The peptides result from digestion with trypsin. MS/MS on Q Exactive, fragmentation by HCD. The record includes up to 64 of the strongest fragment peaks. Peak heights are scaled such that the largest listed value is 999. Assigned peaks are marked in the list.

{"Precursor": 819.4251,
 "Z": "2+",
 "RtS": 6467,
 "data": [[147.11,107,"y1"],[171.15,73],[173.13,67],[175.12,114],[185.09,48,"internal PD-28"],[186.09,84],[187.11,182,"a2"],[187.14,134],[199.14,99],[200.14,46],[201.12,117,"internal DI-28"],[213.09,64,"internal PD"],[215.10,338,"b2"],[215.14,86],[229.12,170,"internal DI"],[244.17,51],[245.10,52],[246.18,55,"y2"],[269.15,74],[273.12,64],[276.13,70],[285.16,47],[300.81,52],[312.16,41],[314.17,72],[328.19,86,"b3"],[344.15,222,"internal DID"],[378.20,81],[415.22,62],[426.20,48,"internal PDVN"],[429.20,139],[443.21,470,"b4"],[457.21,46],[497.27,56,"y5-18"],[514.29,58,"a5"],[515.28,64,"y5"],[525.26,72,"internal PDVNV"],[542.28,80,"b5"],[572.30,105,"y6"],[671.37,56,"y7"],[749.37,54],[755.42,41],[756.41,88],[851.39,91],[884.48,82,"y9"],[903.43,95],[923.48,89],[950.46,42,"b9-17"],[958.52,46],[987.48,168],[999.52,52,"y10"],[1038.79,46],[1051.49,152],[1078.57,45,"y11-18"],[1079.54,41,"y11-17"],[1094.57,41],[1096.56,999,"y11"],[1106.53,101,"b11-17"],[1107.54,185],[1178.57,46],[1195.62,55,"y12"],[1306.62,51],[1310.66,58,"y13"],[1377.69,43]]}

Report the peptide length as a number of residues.
Peptide length = 16 residues.

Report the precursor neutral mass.
The expression (m/z − 1.00728) × 2 evaluates to 1636.836 Da.

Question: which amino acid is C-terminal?
That is lysine (K).

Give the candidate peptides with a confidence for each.
VDIDVPDVNVGGPDVK
Confidence: near certain, 99%

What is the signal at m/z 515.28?
Peak at m/z 515.28, assigned y5: the last 5 residues (GPDVK), charge 1+.

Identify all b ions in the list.
b2, b3, b4 and b5.